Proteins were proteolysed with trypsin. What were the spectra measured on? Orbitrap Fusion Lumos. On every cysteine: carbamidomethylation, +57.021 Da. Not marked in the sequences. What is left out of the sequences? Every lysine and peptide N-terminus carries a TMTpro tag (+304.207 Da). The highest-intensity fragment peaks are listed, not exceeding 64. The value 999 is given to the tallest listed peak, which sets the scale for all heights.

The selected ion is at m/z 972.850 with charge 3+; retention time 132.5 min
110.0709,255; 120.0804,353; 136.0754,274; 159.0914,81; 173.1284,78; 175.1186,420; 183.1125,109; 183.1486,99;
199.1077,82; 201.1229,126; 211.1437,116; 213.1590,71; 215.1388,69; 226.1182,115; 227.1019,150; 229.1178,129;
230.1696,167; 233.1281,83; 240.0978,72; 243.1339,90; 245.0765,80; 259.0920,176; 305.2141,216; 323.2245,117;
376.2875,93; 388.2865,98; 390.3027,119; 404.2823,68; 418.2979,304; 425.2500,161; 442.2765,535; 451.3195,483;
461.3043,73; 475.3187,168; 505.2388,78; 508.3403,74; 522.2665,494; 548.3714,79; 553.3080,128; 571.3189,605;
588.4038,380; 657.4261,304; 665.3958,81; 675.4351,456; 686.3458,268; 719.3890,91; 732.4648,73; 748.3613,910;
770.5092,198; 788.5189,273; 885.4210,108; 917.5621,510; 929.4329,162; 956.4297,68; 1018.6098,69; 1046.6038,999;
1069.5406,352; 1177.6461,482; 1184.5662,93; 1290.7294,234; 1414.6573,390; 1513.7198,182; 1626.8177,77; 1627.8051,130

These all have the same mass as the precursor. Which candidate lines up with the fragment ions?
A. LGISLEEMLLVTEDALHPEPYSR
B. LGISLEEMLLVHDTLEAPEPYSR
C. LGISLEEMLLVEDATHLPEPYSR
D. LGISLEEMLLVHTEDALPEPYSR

A; LGISLEEMLLVTEDALHPEPYSR.

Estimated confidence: confident, 99%
Marked peaks:
y1: 175.1186
y4: 522.2665
y6: 748.3613
y7: 885.4210
y9: 1069.5406
y10: 1184.5662
y12: 1414.6573
y13: 1513.7198
y14: 1626.8177
b1: 418.2979
b2: 475.3187
b3: 588.4038
b4: 675.4351
b5: 788.5189
b6: 917.5621
b7: 1046.6038
b8: 1177.6461
b9: 1290.7294
y4-NH3: 505.2388
b4-H2O: 657.4261
b5-H2O: 770.5092
a1: 390.3027
a7: 1018.6098
internal IS-CO: 173.1284
internal IS-H2O: 183.1125
internal PE-CO: 199.1077
internal IS: 201.1229
internal LV: 213.1590
internal LE-CO: 215.1388
internal PE: 227.1019
internal LE: 243.1339
internal ED: 245.0765
internal EE: 259.0920
immonium H: 110.0709
immonium Y: 136.0754
whole tag: 305.2141